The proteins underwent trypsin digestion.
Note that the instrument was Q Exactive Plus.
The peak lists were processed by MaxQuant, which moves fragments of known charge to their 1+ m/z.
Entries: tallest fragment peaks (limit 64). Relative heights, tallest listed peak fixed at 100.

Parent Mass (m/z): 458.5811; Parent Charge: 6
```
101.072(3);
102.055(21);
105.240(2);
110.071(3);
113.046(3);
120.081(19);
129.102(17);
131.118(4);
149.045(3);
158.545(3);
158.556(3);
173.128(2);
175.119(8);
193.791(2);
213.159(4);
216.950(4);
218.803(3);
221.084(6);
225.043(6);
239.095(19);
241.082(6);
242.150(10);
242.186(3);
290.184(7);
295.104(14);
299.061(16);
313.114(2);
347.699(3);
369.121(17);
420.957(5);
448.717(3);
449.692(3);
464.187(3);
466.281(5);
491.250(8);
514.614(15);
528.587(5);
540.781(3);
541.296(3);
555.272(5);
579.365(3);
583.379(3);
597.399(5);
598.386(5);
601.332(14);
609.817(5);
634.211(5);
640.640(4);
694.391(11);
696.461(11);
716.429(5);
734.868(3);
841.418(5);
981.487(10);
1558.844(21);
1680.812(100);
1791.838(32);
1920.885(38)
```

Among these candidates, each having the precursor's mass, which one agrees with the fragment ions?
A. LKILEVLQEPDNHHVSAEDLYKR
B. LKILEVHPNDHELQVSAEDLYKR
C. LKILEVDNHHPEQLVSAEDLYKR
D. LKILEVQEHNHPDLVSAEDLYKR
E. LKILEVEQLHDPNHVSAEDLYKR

Final answer: A, LKILEVLQEPDNHHVSAEDLYKR.

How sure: 0.99
Marked peaks: y14 (1680.812); y16-NH3 (1920.885); y15-H2O (1791.838); E immonium (102.055); b6 (696.461); y5 (694.391); internal LQ (242.150); y8 (981.487); y1 (175.119); y8^2+ (491.250); y4^2+ (290.184); y3 (466.281); b5 (597.399); y13^3+ (528.587); internal VL (213.159); y4 (579.365); H immonium (110.071); y5^2+ (347.699); y12^2+ (734.868); y9^2+ (540.781); Q immonium (101.072); internal PDNH (464.187); b2 (242.186); y4^3+ (193.791)